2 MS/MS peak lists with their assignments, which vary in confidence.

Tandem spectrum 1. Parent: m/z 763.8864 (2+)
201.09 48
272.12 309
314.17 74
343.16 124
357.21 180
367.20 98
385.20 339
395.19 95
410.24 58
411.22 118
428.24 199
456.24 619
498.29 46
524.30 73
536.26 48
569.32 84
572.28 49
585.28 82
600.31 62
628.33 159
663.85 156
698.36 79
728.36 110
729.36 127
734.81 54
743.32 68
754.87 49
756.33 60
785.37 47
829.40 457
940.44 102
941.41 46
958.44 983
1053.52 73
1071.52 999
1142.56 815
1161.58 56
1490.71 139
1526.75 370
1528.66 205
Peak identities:
y6 728.36
y7 +T 829.40
y8 +E 958.44
y9 +I 1071.52
y9²⁺ 536.26
y10 +A 1142.56
y11²⁺ +L 628.33
y12²⁺ +A 663.85
b2 +AE 201.09
b3 +A 272.12
b4 +L 385.20
b5 +A 456.24
b6 +I 569.32
b7 +E 698.36
y8-H2O 940.44
y8-NH3 941.41
y9-H2O 1053.52
b4-H2O 367.20
a4 357.21
parent-H2O²⁺ 754.87
parent 1526.75
int. EAL 314.17
Leading candidate: AEALAIETE[Dehydrated]AELER - long shot, 25%; AEALAIETEAELE[Dehydrated]R - long shot, 25%; AEALAIETEAE[Dehydrated]LER - long shot, 25%; AEALAIET[Dehydrated]EAELER - long shot, 5%; something else - long shot, 20%

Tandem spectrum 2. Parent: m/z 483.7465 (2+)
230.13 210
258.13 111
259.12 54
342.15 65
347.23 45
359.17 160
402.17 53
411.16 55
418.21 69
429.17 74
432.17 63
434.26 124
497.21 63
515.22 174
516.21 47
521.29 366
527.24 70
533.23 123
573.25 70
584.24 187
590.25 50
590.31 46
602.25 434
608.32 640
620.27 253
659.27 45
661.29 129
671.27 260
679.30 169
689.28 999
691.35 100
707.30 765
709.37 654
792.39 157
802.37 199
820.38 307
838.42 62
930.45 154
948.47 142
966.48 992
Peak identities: no assignments
Leading candidate: unassigned

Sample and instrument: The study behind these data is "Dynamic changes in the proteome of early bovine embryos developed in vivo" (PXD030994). This sample is of Bos taurus origin. Digestion was done with trypsin. For these measurements the instrument was timsTOF Pro.